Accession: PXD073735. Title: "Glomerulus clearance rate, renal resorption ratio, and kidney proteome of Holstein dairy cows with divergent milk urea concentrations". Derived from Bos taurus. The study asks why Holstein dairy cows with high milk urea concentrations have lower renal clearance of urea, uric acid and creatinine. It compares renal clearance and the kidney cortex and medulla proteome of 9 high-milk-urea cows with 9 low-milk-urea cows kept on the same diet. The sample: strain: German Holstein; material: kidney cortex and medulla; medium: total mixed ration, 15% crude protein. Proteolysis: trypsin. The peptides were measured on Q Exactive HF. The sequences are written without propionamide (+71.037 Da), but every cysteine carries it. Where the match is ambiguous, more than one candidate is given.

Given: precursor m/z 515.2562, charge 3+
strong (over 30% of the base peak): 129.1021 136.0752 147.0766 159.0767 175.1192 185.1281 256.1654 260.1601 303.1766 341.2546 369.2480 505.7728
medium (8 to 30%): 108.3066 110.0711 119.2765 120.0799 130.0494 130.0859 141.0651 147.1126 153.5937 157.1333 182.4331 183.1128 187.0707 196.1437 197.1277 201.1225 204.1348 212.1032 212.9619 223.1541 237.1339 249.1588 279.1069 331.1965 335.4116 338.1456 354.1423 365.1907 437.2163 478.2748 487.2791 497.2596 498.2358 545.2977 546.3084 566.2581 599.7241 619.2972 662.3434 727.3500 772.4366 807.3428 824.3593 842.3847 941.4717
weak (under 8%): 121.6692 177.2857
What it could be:
1) VHQILEGSNEVM[Dioxidation]R (90%)
Modifications: dioxidation on M12
Mass error: +0.5 ppm
Intensity explained: 15%
Bond coverage: 8 of 12
Source protein: Isobutyryl-CoA dehydrogenase, mitochondrial (ACAD8, Q0NXR6)
Taxon: Bos taurus
Precursor neutral mass: 1542.747 Da
Order taken from the database: V1-H2, L5-E6, G7-N9
Interpreted peaks: 175.1192 y1, 478.2748 b4, 437.2163 y3, 566.2581 y4, 365.1907 b3, 237.1339 b2, 824.3593 y7, 338.1456 y2, 110.0711 H immonium